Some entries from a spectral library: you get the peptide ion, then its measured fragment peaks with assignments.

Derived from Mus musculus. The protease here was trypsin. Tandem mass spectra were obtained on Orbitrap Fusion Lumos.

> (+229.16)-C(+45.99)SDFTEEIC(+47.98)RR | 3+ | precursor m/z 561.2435
101.071 7
102.055 16 immonium E
120.081 34 immonium F
166.113 24 y(2)(2+)
175.119 52 y(1)
178.322 13
230.170 17 intact tag
241.610 11 y(3)(2+)
263.069 7
314.193 15 y(2)-NH3
364.117 6
376.275 23
406.169 8
414.291 10
456.693 6
465.187 12 y(3)-NH3
482.213 63 y(3)
520.344 12
523.343 15
542.349 16
581.225 100 b(3)
595.297 26 y(4)
652.386 11
671.392 20
700.299 7 a(4)
713.320 6
724.340 22 y(5)
728.294 39 b(4)
758.424 13
780.445 6
809.423 31
811.330 23 b(5)-H2O
829.340 19 b(5)
835.371 10 y(6)-H2O
841.461 5
853.382 19 y(6)
930.388 7 a(6)
958.383 23 b(6)
1059.429 7 a(7)
1087.425 24 b(7)
Certainty: fairly high

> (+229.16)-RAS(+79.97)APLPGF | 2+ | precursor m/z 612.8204
120.081 8 immonium F
155.081 24 internal PG
223.107 7 y(2)
230.170 6 intact tag
263.668 13
285.189 9
299.187 49 b(4)-H3PO4(2+)
312.657 9
320.160 100 y(3)
325.718 12
347.713 29 b(5)-H3PO4(2+)
348.175 5 b(4)(2+)
386.271 6 b(1)
390.257 41
396.701 7 b(5)(2+)
399.263 10
404.255 30 b(6)-H3PO4(2+)
413.260 9
439.246 58
452.781 6 b(7)-H3PO4(2+)
453.243 37 b(6)(2+)
457.308 5 b(2)
481.292 12 b(8)-H3PO4(2+)
490.297 15
526.329 25 b(3)-H3PO4
549.834 6
563.831 93 parent-H3PO4(2+)
569.371 6
572.836 42
580.340 8
597.366 29 b(4)-H3PO4
695.342 6 b(4)
770.459 5
779.507 52
790.475 9
797.518 10
807.502 43 b(6)-H3PO4
825.513 14
877.483 18 a(6)
905.478 18 b(6)
Certainty: high